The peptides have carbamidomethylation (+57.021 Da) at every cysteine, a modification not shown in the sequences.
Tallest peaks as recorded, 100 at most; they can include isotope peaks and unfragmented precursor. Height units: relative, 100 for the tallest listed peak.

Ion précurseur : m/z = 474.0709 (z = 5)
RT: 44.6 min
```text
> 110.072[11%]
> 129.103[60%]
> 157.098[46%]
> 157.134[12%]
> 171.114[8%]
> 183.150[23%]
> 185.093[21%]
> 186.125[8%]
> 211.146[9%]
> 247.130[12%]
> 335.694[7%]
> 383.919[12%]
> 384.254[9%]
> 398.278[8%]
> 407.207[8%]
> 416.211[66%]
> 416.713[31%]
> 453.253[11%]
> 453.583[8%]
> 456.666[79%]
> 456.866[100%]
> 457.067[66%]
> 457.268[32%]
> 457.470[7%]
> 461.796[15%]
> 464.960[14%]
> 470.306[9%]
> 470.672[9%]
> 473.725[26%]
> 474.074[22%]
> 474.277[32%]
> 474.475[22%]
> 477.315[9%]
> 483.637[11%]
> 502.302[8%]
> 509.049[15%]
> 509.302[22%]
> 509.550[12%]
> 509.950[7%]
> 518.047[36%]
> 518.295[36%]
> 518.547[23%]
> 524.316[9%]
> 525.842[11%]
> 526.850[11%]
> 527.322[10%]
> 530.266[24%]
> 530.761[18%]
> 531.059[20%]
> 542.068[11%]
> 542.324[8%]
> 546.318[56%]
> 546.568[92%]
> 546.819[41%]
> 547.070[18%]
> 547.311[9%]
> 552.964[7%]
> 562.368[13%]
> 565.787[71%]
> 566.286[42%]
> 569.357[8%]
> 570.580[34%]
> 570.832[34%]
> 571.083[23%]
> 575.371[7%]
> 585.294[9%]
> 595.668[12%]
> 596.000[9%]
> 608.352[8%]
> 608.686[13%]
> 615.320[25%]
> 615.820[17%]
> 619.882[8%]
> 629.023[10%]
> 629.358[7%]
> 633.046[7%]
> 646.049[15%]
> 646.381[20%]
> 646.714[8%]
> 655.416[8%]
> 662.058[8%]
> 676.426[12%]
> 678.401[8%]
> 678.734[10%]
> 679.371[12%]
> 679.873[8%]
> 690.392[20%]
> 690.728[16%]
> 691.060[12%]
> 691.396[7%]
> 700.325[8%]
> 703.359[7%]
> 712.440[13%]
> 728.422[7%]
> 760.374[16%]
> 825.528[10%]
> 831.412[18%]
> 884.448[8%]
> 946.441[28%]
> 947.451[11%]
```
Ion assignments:
- 247.13: y2
- 703.36: y5
- 760.37: y6
- 831.41: y7
- 416.21: y7^2+
- 946.44: y8
- 530.27: y9^2+
- 565.79: y10^2+
- 615.32: y11^2+
- 679.37: y12^2+
- 453.25: y12^3+
- 509.95: y14^3+
- 552.96: y15^3+
- 595.67: y16^3+
- 690.39: y19^3+
- 456.67: y21^5+
- 185.09: b2
- 569.36: b11^2+
- 407.21: y7-H2O^2+
- 157.10: a2
- 470.67: parent-NH3^5+
- 474.07: parent^5+
- 398.28: int. LGKV
- 110.07: Imm-H
- 416.71: y7^2+ 13C
- 456.87: y21^5+ 13C
- 457.07: y21^5+ 13C2
- 457.27: y21^5+ 13C3
- 474.28: parent^5+ 13C
- 474.48: parent^5+ 13C2
- 566.29: y10^2+ 13C
- 596.00: y16^3+ 13C
- 615.82: y11^2+ 13C
- 679.87: y12^2+ 13C
- 690.73: y19^3+ 13C
- 691.06: y19^3+ 13C2
- 691.40: y19^3+ 13C3
- 947.45: y8 13C
Putative IDs: {"SPLGKVKEAVKVAIDAGYRHID": 0.99}
Formula: C106H176N30O31 | Explained intensity: 48% | Protein match: Aldo-keto reductase family 1 member B10 (AKR1B10, O60218) | Species: Homo sapiens | Precursor neutral mass: 2365.318 Da | Stretches of unproven order: G4-V6, A9-V10, Y18-H20, I21-D22

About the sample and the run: Sampled organism(s): Homo sapiens. Fragmentation: HCD.